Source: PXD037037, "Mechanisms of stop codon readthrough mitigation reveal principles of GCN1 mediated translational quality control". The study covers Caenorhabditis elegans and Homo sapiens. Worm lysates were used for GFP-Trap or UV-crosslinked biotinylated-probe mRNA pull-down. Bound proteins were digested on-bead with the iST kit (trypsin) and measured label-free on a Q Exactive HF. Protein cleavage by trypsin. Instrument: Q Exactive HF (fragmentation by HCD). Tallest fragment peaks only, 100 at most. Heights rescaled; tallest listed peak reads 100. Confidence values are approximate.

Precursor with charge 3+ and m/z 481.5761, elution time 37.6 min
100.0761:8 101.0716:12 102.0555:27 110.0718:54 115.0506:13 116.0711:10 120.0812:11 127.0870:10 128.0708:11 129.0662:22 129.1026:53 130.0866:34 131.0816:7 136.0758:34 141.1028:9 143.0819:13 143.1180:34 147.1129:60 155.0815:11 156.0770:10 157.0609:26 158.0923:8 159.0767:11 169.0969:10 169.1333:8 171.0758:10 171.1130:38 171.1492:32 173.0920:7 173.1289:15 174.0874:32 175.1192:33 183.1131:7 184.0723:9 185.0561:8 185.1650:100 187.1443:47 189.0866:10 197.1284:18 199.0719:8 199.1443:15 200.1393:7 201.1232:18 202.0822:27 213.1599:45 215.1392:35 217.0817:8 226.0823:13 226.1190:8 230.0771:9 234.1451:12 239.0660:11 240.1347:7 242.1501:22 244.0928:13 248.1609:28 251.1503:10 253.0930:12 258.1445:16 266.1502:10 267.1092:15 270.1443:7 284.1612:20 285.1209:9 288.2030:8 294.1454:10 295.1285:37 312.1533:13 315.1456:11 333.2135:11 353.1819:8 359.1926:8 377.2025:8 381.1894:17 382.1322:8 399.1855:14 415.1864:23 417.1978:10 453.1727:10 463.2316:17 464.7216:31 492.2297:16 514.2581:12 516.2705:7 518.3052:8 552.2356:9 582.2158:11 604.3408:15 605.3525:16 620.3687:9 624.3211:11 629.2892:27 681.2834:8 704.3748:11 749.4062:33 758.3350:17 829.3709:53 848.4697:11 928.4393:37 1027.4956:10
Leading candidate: NSTLVVAEHDETK, probability 0.99
PTMs: none
Precursor mass error: +1.1 ppm
Explained intensity: 34%
Cleavages seen: 10 of 12
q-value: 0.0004
Protein's organism: Caenorhabditis elegans
Precursor neutral mass: 1441.706 Da
Peak annotations: 102.0555 = E immonium; 110.0718 = H immonium; 116.0711 = y2-NH3++; 129.1026 = y1-H2O+; 130.0866 = y1-NH3+; 147.1129 = y1+; 174.0874 = a2+; 184.0723 = b2-H2O+; 185.0561 = b2-NH3+; 202.0822 = b2+; 248.1609 = y2+; 285.1209 = b3-H2O+; 315.1456 = y5++; 359.1926 = y3-H2O+; 377.2025 = y3+; 399.1855 = b4-NH3+; 415.1864 = y7++; 453.1727 = internal-AEHD; 464.7216 = y8++; 492.2297 = y4+; 514.2581 = y9++; 629.2892 = y5+; 758.3350 = y6+; 829.3709 = y7+; 928.4393 = y8+; 1027.4956 = y9+